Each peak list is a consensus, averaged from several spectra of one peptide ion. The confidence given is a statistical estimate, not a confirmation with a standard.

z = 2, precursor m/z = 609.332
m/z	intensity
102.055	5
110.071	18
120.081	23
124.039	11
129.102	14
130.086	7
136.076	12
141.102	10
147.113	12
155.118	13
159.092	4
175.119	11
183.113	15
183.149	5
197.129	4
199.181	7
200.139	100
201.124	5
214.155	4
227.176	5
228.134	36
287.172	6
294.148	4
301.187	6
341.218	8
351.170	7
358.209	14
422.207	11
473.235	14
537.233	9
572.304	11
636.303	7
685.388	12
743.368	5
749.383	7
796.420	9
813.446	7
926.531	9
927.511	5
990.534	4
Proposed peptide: NIIQLVDAGM(+15.99)K - 99%
Share of listed intensity explained: 65%
Bonds covered: 9 of 10
Species: Escherichia coli
Peaks accounted for: 147.113 y1 +K, 294.148 y2 +M(+15.99), 351.170 y3 +G, 422.207 y4 +A, 537.233 y5 +D, 636.303 y6 +V, 749.383 y7 +L, 990.534 y9 +IQ, 228.134 b2 +NI, 341.218 b3 +I, 129.102 y1-18, 130.086 y1-17, 287.172 y3-64, 358.209 y4-64, 473.235 y5-64, 572.304 y6-64, 685.388 y7-64, 813.446 y8-64, 926.531 y9-64, 200.139 a2, 199.181 int. II-28, 227.176 int. II

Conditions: Sampled organism(s): Escherichia coli. Fragmentation = HCD.